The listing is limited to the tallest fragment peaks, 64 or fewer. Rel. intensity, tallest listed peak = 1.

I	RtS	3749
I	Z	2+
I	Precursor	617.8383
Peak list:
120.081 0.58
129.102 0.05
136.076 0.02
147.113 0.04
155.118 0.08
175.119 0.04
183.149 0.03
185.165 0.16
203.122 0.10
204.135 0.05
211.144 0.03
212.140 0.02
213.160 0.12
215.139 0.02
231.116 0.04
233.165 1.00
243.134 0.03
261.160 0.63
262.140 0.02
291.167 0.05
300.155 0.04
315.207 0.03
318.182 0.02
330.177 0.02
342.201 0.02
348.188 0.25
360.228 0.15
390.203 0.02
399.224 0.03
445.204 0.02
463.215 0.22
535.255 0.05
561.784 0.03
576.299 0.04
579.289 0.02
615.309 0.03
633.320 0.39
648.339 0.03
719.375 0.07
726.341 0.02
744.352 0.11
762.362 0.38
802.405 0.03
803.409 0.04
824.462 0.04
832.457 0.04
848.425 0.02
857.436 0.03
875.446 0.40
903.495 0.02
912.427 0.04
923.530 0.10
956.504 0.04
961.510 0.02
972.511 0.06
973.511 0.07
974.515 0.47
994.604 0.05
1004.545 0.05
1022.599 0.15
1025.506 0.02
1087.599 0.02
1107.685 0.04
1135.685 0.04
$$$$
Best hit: FIVLEGIDGSGK (confidence 0.99)
Chemical formula: C56H91N13O18; Error: +1.2 ppm; Intensity explained: 78%; Cleavages seen: 11 of 11; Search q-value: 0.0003; Source protein: Thymidylate kinase (tmk, A0A857DJE3); Taxon: Dehalobacter restrictus; Precursor neutral mass: 1233.662 Da; Residues whose order the peaks leave open: none
Peak labels: a2 = 233.165; b2 = 261.160; imm F = 120.081; y10 = 974.515; y9 = 875.446; y7 = 633.320; y8 = 762.362; y4 = 348.188; y5 = 463.215; internal-IV-CO = 185.165; b3 = 360.228; internal-IV = 213.160; y8-H2O = 744.352; y1-H2O = 129.102; y3 = 291.167; y2 = 204.135; y6 = 576.299; y10-H2O = 956.504; internal-LEG = 300.155; y1 = 147.113; internal-LE = 243.134; internal-VLEG = 399.224; y9-H2O = 857.436; y7-H2O = 615.309; y5-H2O = 445.204; y4-H2O = 330.177; internal-LE-CO = 215.139; y11 = 1087.599; internal-VLE = 342.201

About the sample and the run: Biological source: Dehalobacter restrictus. Peptides were produced with trypsin as the protease. Note that the data were acquired on Orbitrap Exploris 480 with HCD fragmentation.